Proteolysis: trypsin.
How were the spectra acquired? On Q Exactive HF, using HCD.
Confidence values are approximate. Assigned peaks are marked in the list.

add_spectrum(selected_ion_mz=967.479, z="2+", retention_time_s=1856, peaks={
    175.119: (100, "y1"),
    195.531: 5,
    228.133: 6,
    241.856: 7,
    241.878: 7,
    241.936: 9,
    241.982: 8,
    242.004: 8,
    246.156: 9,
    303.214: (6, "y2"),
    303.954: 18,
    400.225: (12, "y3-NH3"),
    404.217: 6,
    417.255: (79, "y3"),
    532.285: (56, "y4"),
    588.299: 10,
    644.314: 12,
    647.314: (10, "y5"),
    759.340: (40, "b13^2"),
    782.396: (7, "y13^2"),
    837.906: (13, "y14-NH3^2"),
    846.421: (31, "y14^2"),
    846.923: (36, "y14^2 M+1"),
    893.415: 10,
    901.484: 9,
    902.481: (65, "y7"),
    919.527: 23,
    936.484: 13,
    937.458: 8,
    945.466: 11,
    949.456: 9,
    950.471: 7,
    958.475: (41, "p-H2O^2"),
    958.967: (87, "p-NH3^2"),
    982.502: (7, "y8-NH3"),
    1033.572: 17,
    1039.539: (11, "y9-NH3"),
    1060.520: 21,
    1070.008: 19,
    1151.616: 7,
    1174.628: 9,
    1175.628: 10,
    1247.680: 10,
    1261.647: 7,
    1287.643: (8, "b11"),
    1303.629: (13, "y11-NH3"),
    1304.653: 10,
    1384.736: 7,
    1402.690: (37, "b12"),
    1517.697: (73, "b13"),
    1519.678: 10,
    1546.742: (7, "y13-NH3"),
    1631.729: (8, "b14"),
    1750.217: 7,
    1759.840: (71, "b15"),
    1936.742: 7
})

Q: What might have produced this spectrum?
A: IEQGWTYGPVRDDNKR (99%)